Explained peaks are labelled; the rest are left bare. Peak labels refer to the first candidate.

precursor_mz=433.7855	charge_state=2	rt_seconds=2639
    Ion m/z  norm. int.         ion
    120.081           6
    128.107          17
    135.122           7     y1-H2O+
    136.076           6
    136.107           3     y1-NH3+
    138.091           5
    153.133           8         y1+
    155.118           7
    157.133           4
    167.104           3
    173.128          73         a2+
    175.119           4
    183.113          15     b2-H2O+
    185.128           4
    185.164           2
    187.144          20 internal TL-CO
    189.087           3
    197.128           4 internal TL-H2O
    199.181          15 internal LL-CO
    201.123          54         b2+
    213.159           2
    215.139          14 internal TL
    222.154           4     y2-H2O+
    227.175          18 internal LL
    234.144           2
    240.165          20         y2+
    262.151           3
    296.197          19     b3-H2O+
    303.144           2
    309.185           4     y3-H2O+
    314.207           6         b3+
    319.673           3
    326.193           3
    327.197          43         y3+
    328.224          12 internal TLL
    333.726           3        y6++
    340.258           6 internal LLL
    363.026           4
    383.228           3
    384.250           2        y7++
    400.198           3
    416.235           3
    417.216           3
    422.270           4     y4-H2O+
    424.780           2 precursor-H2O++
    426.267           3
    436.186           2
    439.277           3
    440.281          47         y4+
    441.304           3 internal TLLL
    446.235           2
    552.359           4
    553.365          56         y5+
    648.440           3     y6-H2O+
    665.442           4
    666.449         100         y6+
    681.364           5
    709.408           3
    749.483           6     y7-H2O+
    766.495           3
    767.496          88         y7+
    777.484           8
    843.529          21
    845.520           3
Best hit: VTLLLSSK(+6) [near certain, 99%]
Chemical formula: C33[13C]6H73N9O12 | Mass error: -1.8 ppm | Explained intensity: 81% | Bonds covered: 7 of 7 | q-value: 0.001 | Taxon: Homo sapiens | Neutral mass: 865.556 Da

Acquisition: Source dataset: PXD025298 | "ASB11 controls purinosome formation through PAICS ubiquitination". The material is from Homo sapiens. Conditions of this sample: material: kidney cells; treatment: proteasome inhibitor MG132; dose: 1 mM; time: 16 hours; medium: SILAC DMEM with 10% dialyzed fetal bovine serum; extract: K-ε-GG ubiquitin remnant peptide enrichment; method: SILAC (heavy Arg10/Lys6 vs light), Orbitrap Elite; silac mix: ASB11 overexpression (heavy) vs empty vector (light). The protease here was trypsin. Fragmentation was done with HCD.